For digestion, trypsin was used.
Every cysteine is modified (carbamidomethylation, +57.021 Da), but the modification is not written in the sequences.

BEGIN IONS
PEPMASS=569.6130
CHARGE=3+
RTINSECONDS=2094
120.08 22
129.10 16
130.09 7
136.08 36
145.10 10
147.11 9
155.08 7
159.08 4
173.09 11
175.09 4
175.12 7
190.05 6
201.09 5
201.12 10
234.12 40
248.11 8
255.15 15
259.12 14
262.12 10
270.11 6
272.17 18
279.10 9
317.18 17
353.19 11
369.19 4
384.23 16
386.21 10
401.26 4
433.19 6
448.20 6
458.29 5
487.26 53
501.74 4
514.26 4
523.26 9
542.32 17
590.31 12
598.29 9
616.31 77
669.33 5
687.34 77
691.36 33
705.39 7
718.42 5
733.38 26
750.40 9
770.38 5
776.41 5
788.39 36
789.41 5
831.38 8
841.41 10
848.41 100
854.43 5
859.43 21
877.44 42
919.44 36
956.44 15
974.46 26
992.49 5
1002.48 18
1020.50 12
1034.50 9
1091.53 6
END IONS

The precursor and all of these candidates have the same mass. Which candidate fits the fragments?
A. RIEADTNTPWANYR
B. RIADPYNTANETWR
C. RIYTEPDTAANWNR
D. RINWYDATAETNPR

Option D: RINWYDATAETNPR.

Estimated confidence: 99%
Peak annotations: immonium Y at 136.08 | int(AT-CO) at 145.10 | int(AT-H2O) at 155.08 | int(AT) at 173.09 | y1 at 175.12 | int(AE) at 201.09 | y2-NH3 at 255.15 | y2 at 272.17 | int(YD) at 279.10 | y3-NH3 at 369.19 | b3 at 384.23 | y3 at 386.21 | y4 at 487.26 | b8-H2O 2+ at 501.74 | y5-H2O at 598.29 | y5 at 616.31 | y6-H2O at 669.33 | y6 at 687.34 | a5 at 705.39 | b5 at 733.38 | y7-H2O at 770.38 | y7 at 788.39 | b6-NH3 at 831.38 | y8-H2O at 841.41 | b6 at 848.41 | y8 at 859.43 | b7 at 919.44 | y9-H2O at 956.44 | y9 at 974.46 | a8 at 992.49 | b8-H2O at 1002.48 | b8 at 1020.50 | b9 at 1091.53